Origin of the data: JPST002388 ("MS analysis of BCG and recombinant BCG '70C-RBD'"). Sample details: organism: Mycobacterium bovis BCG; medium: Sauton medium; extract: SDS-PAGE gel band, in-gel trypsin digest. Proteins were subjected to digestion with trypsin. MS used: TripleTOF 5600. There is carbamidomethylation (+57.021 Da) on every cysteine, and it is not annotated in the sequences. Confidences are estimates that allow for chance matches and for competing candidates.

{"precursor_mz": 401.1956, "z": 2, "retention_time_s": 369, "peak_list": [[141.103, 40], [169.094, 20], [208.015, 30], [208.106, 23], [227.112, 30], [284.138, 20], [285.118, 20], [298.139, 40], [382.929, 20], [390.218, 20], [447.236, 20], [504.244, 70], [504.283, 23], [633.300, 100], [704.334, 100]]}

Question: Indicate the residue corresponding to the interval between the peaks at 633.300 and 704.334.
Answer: Taking the difference yields 71.034, in agreement with alanine (A), residue mass 71.037.

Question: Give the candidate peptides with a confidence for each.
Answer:
1. PAEGGAGSR [99%]

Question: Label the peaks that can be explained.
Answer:
* 141.103 = a2
* 169.094 = b2
* 298.139 = b3
* 390.218 = y4
* 447.236 = y5
* 504.244 = y6
* 633.300 = y7
* 704.334 = y8